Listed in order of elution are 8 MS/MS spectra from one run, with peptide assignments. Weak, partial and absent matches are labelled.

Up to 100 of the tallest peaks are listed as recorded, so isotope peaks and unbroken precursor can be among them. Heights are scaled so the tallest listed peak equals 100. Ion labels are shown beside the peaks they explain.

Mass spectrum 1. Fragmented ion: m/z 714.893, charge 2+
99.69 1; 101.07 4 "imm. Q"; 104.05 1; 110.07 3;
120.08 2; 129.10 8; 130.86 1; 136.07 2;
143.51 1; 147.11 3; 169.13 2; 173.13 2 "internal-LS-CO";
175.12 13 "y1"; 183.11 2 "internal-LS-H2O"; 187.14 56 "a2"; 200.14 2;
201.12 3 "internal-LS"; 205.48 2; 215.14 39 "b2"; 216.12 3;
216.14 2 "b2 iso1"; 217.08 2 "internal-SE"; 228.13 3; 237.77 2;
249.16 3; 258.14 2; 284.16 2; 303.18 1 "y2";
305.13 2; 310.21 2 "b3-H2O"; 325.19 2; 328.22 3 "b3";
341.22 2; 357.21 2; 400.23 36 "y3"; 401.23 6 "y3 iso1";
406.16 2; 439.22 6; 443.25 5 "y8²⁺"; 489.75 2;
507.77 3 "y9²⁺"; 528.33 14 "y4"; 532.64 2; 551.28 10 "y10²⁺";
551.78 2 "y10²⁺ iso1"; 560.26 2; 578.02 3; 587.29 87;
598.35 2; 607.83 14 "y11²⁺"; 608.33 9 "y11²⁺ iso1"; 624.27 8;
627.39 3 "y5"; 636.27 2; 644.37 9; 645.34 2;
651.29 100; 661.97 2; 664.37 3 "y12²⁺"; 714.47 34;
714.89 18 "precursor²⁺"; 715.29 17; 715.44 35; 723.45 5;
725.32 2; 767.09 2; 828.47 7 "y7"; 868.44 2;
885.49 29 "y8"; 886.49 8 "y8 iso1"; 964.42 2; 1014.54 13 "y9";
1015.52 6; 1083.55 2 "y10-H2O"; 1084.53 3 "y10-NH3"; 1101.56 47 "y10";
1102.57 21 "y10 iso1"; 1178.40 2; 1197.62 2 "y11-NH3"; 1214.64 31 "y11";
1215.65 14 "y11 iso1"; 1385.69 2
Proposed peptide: TLLSEGNSVKPQR (prob. 99%)

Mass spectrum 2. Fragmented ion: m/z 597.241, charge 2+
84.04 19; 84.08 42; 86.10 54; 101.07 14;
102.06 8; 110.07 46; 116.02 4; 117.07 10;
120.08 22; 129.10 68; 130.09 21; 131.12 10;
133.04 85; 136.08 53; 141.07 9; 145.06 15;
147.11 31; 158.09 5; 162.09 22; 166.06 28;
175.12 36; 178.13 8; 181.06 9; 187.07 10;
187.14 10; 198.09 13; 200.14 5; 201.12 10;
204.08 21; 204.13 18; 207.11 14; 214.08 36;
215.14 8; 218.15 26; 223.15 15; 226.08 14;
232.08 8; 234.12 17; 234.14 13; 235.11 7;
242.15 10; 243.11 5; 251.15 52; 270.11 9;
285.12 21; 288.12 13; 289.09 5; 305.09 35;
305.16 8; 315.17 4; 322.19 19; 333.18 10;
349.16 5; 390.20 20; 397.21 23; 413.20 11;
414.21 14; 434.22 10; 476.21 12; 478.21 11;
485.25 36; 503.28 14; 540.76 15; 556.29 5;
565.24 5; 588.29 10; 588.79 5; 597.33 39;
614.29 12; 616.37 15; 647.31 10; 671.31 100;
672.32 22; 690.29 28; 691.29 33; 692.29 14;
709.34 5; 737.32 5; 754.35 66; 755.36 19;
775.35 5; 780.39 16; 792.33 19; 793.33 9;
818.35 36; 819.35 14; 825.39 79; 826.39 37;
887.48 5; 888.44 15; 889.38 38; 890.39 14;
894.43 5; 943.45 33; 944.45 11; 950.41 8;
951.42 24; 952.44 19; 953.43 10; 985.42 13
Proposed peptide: no peptide assigned

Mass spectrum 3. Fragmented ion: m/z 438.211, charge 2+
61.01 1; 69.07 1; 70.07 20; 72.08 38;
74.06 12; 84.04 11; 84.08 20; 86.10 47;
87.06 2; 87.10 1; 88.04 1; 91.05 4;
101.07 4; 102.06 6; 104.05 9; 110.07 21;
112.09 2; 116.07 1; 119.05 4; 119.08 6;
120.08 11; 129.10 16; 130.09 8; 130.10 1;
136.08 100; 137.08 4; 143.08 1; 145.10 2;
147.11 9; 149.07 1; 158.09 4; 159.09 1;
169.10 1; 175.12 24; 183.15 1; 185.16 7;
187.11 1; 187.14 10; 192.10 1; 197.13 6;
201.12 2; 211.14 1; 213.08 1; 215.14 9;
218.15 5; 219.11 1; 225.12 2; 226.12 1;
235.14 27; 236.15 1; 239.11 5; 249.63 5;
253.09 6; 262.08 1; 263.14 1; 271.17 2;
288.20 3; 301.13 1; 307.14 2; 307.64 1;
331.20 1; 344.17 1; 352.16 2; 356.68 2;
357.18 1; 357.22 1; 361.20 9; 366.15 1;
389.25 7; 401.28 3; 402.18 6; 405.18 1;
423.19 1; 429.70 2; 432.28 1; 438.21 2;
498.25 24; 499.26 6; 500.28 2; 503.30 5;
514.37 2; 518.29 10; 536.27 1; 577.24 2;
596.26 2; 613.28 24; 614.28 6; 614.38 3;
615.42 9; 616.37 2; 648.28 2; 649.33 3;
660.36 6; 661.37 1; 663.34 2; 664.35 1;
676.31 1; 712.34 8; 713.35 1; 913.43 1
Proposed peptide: not identified

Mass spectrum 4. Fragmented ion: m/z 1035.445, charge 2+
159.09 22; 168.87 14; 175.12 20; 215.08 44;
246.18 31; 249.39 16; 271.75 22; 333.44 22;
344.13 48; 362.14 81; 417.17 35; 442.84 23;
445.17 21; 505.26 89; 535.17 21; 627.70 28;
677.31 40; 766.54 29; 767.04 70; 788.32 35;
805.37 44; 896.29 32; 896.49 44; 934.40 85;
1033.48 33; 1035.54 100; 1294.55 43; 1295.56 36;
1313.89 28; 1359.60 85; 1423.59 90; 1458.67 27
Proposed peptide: not identified

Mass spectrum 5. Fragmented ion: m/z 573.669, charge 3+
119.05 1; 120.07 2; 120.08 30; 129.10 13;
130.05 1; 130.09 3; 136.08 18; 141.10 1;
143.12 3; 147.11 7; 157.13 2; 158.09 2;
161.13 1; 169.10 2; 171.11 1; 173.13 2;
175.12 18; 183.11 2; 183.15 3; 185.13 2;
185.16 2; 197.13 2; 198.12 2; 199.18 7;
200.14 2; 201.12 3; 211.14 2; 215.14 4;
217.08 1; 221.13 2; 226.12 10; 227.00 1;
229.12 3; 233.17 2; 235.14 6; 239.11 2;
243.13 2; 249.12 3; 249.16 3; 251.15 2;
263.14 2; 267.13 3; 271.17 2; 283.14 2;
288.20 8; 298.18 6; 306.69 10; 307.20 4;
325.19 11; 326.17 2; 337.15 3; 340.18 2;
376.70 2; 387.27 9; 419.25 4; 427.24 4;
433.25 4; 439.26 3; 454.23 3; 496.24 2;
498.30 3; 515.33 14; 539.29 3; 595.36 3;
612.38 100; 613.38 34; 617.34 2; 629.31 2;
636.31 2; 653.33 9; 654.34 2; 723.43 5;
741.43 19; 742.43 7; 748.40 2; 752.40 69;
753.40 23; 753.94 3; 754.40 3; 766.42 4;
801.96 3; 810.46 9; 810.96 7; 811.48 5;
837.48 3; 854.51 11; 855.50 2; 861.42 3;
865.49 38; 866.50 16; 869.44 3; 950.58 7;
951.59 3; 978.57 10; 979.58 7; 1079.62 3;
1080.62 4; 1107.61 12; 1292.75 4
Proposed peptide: unknown

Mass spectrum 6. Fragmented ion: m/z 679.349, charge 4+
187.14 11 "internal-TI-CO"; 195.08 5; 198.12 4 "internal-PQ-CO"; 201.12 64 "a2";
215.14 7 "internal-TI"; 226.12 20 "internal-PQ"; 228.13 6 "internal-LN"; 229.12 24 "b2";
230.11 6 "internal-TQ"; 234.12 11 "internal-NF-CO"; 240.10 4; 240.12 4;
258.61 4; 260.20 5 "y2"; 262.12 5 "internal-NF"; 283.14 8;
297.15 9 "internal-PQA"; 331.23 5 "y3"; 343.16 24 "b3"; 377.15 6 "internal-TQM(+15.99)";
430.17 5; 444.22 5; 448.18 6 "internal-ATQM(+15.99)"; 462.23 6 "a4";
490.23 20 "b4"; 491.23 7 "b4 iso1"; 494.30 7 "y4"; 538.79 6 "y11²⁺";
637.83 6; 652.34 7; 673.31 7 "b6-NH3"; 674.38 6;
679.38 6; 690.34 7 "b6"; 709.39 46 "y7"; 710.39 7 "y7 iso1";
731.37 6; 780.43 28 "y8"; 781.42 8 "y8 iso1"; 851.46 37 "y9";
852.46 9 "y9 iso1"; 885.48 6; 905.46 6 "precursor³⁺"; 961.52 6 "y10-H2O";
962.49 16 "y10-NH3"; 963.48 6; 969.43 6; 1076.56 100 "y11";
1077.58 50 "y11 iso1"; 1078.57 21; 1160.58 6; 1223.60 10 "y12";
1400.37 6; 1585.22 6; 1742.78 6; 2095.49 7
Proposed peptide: DLNFVTISSTLATQM(+15.99)PQAAGSAYALK (prob. 90%)

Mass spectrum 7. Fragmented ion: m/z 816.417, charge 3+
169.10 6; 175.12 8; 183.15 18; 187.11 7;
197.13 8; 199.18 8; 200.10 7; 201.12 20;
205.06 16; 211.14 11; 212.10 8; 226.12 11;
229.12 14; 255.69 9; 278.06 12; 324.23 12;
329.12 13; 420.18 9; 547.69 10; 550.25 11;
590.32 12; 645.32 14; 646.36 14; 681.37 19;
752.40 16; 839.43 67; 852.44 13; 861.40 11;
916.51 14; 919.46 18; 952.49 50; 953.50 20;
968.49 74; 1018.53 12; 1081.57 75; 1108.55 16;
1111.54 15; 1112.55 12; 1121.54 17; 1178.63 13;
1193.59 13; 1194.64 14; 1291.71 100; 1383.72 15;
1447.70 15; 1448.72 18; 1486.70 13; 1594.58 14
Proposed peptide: unassigned

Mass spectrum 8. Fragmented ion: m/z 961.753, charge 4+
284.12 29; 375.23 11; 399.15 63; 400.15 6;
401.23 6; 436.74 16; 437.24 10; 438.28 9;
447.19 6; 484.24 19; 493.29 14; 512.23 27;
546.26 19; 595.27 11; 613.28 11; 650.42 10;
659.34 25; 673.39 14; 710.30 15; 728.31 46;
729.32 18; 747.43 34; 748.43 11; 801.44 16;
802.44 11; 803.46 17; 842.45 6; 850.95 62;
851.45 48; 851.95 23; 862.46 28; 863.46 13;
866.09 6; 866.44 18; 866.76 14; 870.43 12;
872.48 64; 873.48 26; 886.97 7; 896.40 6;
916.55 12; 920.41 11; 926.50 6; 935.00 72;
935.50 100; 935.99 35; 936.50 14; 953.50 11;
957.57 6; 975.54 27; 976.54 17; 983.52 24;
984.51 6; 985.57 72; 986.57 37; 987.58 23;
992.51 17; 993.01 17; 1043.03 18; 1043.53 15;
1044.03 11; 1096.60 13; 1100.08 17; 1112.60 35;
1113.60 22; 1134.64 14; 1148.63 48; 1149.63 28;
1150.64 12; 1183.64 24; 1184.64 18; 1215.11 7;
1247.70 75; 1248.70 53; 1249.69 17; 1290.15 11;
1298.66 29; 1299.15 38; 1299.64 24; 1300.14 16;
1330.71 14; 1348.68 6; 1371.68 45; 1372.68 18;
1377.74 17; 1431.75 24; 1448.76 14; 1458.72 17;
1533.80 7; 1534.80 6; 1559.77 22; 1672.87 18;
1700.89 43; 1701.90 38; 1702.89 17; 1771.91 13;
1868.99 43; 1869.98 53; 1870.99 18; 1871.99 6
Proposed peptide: unassigned
Seems to contain ions of: KGSITSVQAIYVPADDLTDPAPATTFAHLDATTVLSR (4+, m/z 961.50): y3 375.23, b7 673.39, y7 747.43, b8 801.44, y8 862.46, b9 872.48, y9 975.54, b10 985.57, y10 1112.60, b11 1148.63, y11 1183.64, b12 1247.70, y12 1330.71, y13 1431.75, y18 1868.99

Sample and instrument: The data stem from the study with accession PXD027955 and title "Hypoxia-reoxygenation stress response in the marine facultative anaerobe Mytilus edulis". The analysed material came from Mytilus edulis. Sample conditions: material: digestive gland mitochondria; extract: phosphoprotein enrichment; treatment: normoxic control. Protein cleavage by trypsin. The peptides were measured on Q Exactive.